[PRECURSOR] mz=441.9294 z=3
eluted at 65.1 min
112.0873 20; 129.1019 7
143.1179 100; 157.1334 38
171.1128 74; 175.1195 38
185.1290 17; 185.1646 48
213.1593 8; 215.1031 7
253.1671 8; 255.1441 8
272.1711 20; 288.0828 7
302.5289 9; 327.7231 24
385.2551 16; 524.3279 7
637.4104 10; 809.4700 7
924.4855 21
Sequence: VALVDGDLRLPR, 90%
Modified residues: none
Monoisotopic mass: 1322.7670 Da
Precursor error: -0.5 ppm
Share of listed intensity explained: 94%
Order not fixed by the main ion series: V1-A2, L3-D7, L8-R9
Peak annotations:
112.0873 20 imm(R-NH3); 129.1019 7 ?
143.1179 100 a2; 157.1334 38 AL-CO internal
171.1128 74 b2; 175.1195 38 y1
185.1290 17 AL internal; 185.1646 48 LV-CO internal
213.1593 8 LV internal; 215.1031 7 VD internal
253.1671 8 ?; 255.1441 8 y2-NH3
272.1711 20 y2; 288.0828 7 DGD internal
302.5289 9 ?; 327.7231 24 y5 2+
385.2551 16 y3; 524.3279 7 y4-NH3
637.4104 10 y5-NH3; 809.4700 7 ?
924.4855 21 y8-NH3

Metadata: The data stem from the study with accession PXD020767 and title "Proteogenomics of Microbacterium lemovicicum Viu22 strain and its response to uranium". Organism: Microbacterium sp. LEw-1055. Experimental condition: strain: Viu22. The peptides result from digestion with trypsin. The mass spectrometer used for acquisition was Q Exactive HF.